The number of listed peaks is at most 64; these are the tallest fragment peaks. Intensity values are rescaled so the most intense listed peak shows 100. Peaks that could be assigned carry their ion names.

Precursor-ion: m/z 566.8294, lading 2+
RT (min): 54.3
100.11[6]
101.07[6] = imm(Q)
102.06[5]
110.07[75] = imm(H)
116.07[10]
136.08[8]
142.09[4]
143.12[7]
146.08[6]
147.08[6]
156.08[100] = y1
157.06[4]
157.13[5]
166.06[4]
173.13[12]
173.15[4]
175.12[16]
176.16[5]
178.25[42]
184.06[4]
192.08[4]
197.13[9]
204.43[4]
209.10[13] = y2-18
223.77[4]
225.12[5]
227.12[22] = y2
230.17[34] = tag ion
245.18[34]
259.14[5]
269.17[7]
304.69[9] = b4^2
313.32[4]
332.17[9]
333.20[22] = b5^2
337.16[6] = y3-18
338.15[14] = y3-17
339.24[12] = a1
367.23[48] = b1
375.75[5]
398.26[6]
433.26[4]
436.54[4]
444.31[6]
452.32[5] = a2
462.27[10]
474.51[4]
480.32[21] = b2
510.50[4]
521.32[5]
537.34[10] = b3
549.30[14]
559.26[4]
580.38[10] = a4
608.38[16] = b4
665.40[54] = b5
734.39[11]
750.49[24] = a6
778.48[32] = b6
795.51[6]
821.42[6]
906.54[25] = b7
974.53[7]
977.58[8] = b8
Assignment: [TMT6plex]-HIGAGLQAH
How sure: confident
PTMs: a TMT 6/10/11-plex tag on the N-terminus
Monoisotopic mass: 1131.6352 Da
Precursor mass error: +8.0 ppm
Backbone bonds with an ion: 8 of 8
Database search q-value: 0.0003
Protein match: Stage 0 sporulation protein A homolog (Dhaf_3979, B8FSX6)
Observed mass: 1131.644 Da
Peptide ends: one end was not made by the enzyme

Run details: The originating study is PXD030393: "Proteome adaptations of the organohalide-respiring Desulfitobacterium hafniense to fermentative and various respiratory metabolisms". The biological material was derived from Desulfitobacterium hafniense DCB-2. The proteins were cleaved with trypsin. Tandem mass spectra were obtained on Orbitrap Fusion Lumos by means of HCD fragmentation.